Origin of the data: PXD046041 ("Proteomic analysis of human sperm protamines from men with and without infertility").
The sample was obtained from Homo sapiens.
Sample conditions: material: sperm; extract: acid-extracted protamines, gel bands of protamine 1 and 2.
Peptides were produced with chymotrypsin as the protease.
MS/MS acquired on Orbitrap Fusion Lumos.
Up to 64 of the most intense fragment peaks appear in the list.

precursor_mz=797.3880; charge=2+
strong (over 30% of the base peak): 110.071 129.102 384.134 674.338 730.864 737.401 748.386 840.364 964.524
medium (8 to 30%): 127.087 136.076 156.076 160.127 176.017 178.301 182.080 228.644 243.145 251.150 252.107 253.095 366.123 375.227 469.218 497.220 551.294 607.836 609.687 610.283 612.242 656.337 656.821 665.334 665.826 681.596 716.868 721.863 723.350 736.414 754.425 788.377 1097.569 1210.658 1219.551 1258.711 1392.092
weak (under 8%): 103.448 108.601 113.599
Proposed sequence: MDHLDIDHNKKID
Probability: 99%
Runners-up: none found
Modifications: none
Calculated monoisotopic mass: 1592.7617 Da
Explained intensity: 64%
Cleavages seen: 7 of 12
Taxon: Homo sapiens
Residues the ladder does not order: M1-H3, I6-D7, H8-K10
Fragment matches: y3 = 375.227; y6 = 754.425; y9 = 1097.569; y10 = 1210.658; b3 = 384.134; b4 = 497.220; b5 = 612.242; b7 = 840.364; b10 = 1219.551; b10^2+ = 610.283; b11^2+ = 674.338; b12^2+ = 730.864; y6-18 = 736.414; y6-17 = 737.401; y8-18 = 964.524; y12-17^2+ = 723.350; b3-18 = 366.123; b11-18^2+ = 665.334; b11-17^2+ = 665.826; b12-18^2+ = 721.863; parent-18^2+ = 788.377; int. NK = 243.145; int. HL = 251.150; int. DH = 253.095; Imm-H = 110.071